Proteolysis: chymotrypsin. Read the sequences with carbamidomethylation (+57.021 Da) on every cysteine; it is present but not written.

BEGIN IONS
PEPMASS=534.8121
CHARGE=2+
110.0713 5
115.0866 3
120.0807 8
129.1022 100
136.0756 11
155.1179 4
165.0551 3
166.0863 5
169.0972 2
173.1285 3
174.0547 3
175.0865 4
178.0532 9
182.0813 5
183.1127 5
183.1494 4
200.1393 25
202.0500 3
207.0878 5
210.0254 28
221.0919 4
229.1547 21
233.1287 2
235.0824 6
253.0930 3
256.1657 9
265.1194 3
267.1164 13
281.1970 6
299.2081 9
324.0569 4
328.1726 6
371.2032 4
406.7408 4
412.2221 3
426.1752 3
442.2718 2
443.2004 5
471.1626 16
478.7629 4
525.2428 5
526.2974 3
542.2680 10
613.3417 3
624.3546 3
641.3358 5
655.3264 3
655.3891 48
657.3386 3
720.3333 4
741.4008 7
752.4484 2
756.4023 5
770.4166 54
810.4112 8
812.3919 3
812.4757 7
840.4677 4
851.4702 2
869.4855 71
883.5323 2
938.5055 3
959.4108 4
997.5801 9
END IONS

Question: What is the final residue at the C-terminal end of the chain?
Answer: The residue is leucine or isoleucine (L/I).

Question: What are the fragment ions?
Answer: 869.4855 [y8] | 770.4166 [y7] | 655.3891 [y6] | 200.1393 [b2] | 229.1547 [y2] | 997.5801 [y9] | 299.2081 [b3] | 812.4757 [a8] | 741.4008 [b7] | 328.1726 [internal-GNR] | 281.1970 [b3-H2O] | 183.1127 [b2-NH3] | 443.2004 [internal-DGNR] | 371.2032 [b7^2+] | 840.4677 [b8] | 526.2974 [parent-NH3^2+] | 412.2221 [b8-NH3^2+] | 851.4702 [y8-H2O]

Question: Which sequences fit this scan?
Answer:
  AKVDGNRVPI | 99%

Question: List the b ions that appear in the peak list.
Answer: b2, b3, b7 and b8.

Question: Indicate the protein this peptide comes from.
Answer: Large ribosomal subunit protein uL30 (rpl-7, O01802), residues 156 to 165.

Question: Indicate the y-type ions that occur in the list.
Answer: y2, y6, y7, y8 and y9.